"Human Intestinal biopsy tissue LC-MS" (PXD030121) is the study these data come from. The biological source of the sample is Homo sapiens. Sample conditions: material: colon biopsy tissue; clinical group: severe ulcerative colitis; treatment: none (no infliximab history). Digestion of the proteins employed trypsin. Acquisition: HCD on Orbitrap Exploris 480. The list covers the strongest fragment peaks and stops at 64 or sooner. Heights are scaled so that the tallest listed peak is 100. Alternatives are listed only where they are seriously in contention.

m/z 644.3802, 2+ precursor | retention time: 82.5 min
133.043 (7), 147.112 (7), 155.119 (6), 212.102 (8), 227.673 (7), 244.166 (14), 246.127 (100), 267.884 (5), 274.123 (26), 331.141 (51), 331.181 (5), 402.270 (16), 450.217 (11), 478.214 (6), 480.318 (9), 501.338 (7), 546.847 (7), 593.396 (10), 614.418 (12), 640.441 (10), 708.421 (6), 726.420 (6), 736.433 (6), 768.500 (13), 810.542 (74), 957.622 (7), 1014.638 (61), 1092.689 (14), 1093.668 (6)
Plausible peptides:
- C[Carbamidomethyl]IGFPVLVALAK 0.99
Modified residues: carbamidomethylation on C1
Formula: C61H102N14O14S
Calculated mass: 1286.7421 Da
Backbone bonds with an ion: 7 of 11
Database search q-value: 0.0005
Source protein: Signal peptide peptidase (HM13, Q8TCT9)
Measured neutral mass: 1286.746 Da
Order not fixed by the main ion series: C1-I2, P5-V6, A9-A11
Peak annotations: 133.043 is a1 | 147.112 is y1 | 246.127 is a2 | 274.123 is b2 | 331.141 is b3 | 402.270 is y4 | 450.217 is a4 | 478.214 is b4 | 480.318 is int PVLVA | 501.338 is y5 | 593.396 is int PVLVAL | 614.418 is y6 | 810.542 is y8 | 957.622 is y9 | 1014.638 is y10